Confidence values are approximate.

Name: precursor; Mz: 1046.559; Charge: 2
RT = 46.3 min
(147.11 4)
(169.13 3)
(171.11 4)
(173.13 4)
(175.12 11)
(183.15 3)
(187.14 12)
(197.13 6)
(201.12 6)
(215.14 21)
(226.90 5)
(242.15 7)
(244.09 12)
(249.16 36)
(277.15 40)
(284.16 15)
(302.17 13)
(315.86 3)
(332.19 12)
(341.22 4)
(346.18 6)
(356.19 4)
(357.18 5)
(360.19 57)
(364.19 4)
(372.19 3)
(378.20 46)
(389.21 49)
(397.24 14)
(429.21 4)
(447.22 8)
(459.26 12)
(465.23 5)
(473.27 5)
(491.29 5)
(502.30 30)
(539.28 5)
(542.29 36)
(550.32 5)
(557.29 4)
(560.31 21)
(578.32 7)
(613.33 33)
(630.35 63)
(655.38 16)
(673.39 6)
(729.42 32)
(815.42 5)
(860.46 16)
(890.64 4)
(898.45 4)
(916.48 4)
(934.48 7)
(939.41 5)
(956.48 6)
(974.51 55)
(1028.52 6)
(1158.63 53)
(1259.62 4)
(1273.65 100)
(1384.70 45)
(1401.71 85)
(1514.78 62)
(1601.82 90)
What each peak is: 147.11: y_1, 171.11: internal-LG, 187.14: internal-LT-CO, 197.13: internal-LT-H2O, 201.12: y_2-NH3, 215.14: internal-LT, 242.15: internal-LQ, 244.09: internal-QD, 249.16: a_2, 277.15: b_2, 284.16: internal-TLS-H2O, 302.17: internal-TLS, 332.19: y_3, 341.22: internal-VQL, 356.19: internal-LGNA, 357.18: internal-LQD, 360.19: b_3-H2O, 372.19: y_4-NH3, 378.20: b_3, 389.21: y_4, 473.27: b_4-H2O, 491.29: b_4, 502.30: y_5, 550.32: a_5, 560.31: b_5-H2O, 578.32: b_5, 613.33: y_6-NH3, 630.35: y_6, 673.39: b_6-H2O, 729.42: y_7, 860.46: y_8, 916.48: b_8-H2O, 934.48: b_8, 974.51: y_9, 1028.52: y_10-NH3, 1158.63: y_11, 1273.65: y_12, 1384.70: y_13-NH3, 1401.71: y_13, 1514.78: y_14, 1601.82: y_15
Sequences that fit: {"YLTLSLQDIANMVQLGNAK": 0.99}
Chemical formula: C92H154N24O29S
Calculated mass: 2091.1034 Da
Neutral mass: 2091.103 Da

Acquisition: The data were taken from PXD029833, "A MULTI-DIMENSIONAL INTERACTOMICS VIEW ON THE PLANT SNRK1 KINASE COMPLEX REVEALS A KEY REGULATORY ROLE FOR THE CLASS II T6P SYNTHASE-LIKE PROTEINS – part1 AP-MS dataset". The sample is from Arabidopsis thaliana. The protein sample was treated with trypsin for digestion.